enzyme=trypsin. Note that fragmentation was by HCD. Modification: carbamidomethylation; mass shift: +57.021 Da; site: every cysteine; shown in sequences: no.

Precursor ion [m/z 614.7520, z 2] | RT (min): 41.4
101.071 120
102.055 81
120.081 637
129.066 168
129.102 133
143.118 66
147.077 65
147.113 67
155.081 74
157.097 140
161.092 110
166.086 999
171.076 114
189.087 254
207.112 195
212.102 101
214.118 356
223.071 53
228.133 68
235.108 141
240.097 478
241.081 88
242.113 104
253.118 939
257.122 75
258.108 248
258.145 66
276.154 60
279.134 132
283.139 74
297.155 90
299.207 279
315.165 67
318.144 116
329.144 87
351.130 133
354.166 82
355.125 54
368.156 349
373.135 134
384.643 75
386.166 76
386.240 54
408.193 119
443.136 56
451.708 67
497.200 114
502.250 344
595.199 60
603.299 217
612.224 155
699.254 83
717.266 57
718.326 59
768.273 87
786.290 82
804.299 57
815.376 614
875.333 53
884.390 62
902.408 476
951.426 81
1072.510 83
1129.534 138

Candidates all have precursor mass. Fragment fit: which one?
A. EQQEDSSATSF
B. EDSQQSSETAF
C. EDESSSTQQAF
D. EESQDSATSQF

EQQEDSSATSF (A). b and y ion matches: 8 for A, 1 for B, 1 for C and 1 for D.

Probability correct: 99%
Matched peaks: y1 (166.086); y2 (253.118); y3 (354.166); b2 (258.108); b3 (386.166); b6 (717.266); b7 (804.299); b8 (875.333); y2-18 (235.108); b2-18 (240.097); b2-17 (241.081); b3-18 (368.156); b4-18 (497.200); b5-18 (612.224); b6-18 (699.254); b7-18 (786.290); a1 (102.055); int. TS-28 (161.092); int. TS-18 (171.076); int. TS (189.087); int. QQ (257.122); int. QED-18 (355.125); int. QED (373.135); imm Q (101.071); imm F (120.081)